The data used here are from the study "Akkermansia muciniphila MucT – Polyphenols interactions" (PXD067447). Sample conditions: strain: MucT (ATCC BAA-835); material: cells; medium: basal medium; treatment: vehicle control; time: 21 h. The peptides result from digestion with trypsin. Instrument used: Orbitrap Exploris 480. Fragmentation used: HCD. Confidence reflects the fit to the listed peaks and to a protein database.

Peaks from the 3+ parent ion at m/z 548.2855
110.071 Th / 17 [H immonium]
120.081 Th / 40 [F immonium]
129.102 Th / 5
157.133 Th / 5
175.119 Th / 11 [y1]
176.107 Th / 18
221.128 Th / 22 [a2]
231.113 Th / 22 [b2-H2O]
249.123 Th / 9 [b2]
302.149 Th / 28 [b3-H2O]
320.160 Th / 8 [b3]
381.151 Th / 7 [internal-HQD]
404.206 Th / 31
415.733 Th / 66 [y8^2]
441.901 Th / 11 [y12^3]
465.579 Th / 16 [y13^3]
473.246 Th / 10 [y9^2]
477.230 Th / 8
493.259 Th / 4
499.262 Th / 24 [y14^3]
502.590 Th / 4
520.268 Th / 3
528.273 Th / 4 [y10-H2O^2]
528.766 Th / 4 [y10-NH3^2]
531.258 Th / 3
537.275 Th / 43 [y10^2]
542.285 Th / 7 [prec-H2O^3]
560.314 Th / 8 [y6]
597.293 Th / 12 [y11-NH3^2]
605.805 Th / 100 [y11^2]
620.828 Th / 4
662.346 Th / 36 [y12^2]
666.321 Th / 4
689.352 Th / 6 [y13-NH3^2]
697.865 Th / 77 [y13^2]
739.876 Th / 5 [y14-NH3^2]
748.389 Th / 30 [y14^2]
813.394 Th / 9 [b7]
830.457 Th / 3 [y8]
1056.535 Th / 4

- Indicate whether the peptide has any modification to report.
  None.

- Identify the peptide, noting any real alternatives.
  FTAIHQDNRGVSAAR
Confidence in the match: 0.99